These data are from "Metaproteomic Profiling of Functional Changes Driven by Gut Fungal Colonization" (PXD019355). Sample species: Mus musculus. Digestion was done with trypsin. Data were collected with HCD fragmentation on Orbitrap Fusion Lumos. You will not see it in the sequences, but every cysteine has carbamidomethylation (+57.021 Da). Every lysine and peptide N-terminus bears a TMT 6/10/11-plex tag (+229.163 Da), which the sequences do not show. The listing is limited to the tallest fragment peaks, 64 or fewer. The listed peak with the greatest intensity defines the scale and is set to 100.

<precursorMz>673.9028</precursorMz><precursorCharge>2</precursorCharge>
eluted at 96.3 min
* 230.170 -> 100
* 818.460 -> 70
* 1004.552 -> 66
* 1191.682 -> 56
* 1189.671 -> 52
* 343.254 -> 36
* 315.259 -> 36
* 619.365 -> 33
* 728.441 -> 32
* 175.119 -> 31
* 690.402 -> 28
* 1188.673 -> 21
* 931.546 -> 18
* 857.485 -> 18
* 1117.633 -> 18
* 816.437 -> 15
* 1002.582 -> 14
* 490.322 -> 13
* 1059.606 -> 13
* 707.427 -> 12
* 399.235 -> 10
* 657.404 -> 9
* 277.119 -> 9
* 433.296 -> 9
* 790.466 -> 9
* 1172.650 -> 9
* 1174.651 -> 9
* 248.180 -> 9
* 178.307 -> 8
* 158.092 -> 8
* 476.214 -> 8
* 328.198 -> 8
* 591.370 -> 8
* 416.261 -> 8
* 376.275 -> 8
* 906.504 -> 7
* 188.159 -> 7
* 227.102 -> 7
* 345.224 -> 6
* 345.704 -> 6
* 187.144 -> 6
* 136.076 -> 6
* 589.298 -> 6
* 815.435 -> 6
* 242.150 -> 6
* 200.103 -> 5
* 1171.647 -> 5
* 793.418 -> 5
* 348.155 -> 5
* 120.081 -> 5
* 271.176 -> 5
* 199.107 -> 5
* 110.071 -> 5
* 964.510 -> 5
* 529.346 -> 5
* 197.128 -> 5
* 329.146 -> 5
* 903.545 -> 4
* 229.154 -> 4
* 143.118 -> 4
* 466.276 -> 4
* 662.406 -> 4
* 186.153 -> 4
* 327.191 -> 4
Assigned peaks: 175.119 = y1 +R, 345.224 = y3 +GL, 416.261 = y4 +A, 529.346 = y5 +I, 657.404 = y6 +Q, 728.441 = y7 +A, 857.485 = y8 +E, 1004.552 = y9 +F, 343.254 = b1 +I, 490.322 = b2 +F, 619.365 = b3 +E, 690.402 = b4 +A, 818.460 = b5 +Q, 931.546 = b6 +I, 1002.582 = b7 +A, 1059.606 = b8 +G, 158.092 = y1-NH3, 271.176 = y2-NH3, 328.198 = y3-NH3, 399.235 = y4-NH3, 315.259 = a1, 591.370 = a3, 662.406 = a4, 790.466 = a5, 903.545 = a6, 200.103 = internal AQ, 242.150 = internal QI, 277.119 = internal FE, 329.146 = internal EAQ, 348.155 = internal FEA, 476.214 = internal FEAQ, 120.081 = imm F, 230.170 = cleaved tag
Assignment: IFEAQIAGLR
Confidence in the match: 99%
Formula: C59[13C]4H104N15[15N]O16; Theoretical neutral mass: 1345.7921 Da; Error: -0.8 ppm; Bond coverage: 9 of 9; Source protein: Keratin, type II cytoskeletal 7 (Krt7, Q9DCV7); Protein positions: 134-143; Order not shown by the fragments: none